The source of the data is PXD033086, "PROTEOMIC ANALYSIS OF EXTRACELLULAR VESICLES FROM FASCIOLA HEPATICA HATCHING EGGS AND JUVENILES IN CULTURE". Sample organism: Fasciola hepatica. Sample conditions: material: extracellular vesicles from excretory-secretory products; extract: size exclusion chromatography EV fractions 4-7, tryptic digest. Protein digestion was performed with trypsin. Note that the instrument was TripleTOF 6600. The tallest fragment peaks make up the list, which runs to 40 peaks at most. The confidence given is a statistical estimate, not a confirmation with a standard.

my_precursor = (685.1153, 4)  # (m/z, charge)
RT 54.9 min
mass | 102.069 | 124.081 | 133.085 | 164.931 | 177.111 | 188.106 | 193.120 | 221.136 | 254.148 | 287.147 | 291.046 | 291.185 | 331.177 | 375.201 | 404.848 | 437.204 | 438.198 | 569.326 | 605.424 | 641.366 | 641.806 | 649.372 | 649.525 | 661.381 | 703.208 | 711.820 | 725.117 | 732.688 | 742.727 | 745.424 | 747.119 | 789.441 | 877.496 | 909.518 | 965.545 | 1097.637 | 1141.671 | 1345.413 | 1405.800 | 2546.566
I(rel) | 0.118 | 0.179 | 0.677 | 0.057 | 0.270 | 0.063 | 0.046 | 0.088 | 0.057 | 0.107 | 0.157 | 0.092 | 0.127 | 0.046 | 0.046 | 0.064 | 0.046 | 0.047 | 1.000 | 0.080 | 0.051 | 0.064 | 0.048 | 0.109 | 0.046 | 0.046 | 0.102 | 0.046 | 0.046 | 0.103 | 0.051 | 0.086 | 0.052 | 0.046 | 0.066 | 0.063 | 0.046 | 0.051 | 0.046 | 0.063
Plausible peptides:
* KVIISAPSADAPMFVFGVNHEKYSK isolated at M+2 (prob. 30%)
* TSPVPISHISQVLSEGEQATLSTDLK (prob. 5%)
The fragments do not clearly separate these candidates.
Neutral mass: 2736.432 Da (M+2 peak)
Ions assigned for the first candidate:
y4-H2O 2+ 254.15
b13 2+ 641.37
b10-NH3 965.55